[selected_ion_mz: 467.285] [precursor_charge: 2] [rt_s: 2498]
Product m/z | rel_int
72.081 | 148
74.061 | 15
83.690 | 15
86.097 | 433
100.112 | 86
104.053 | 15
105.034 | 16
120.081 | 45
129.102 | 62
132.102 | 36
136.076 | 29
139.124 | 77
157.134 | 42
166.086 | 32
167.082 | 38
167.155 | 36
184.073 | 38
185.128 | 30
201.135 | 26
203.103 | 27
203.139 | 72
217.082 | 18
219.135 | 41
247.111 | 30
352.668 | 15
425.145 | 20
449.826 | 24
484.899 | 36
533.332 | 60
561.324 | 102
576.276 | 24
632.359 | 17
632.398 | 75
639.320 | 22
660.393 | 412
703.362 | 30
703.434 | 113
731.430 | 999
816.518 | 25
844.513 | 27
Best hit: HRAPVVAIA, probability 0.98
Elemental formula: C42H72N14O10; Matched intensity: 73%; Bond coverage: 4 of 8; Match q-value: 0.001; Source protein: Lethal(2) giant larvae protein homolog 1 (LLGL1, Q15334); Residues: 786-794; Observed mass: 932.555 Da; Order taken from the database: H1-V5
What each peak is: 72.08: imm. V | 86.10: imm. L/I | 185.13: y2-H2O | 203.14: y2 | 533.33: a5 | 561.32: b5 | 632.40: a6 | 660.39: b6 | 703.43: a7 | 731.43: b7 | 816.52: a8 | 844.51: b8

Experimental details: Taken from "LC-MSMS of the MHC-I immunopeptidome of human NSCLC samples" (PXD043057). The sample was obtained from Homo sapiens. No protease was added before measurement. Mass spectrometer used: orbitrap.